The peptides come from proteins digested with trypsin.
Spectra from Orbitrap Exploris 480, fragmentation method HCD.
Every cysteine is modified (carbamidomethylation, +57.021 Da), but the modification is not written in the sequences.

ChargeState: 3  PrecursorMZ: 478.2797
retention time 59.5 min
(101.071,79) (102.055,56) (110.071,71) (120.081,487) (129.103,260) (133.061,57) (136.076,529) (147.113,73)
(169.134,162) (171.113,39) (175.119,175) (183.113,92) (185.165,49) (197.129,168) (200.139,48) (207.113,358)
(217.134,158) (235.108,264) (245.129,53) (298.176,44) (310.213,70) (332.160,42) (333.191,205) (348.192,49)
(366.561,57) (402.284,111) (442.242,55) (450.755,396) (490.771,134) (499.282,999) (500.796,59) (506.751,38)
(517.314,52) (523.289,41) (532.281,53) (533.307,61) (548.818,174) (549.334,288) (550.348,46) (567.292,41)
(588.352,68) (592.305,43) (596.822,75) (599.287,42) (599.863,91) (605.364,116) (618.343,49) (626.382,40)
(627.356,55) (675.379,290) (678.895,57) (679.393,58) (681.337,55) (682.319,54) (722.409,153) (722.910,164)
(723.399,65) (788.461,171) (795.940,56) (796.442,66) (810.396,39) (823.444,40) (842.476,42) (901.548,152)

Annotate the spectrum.
y(1) = 147.113, y(3) = 402.284, y(4) = 517.314, y(5) = 588.352, y(6) = 675.379, y(7) = 788.461, y(8) = 901.548, y(10)(2+) = 549.334, y(10)(3+) = 366.561, y(11)(2+) = 599.863, b(2) = 235.108, b(5) = 532.281, y(1)-H2O = 129.103, y(12)-H2O(2+) = 626.382, b(6)-H2O = 627.356, a(2) = 207.113, int TPV = 298.176, int PVL = 310.213, int ADVR = 442.242, imm Y = 136.076

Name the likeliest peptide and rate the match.
1) YATPVLLSADVRK - very strong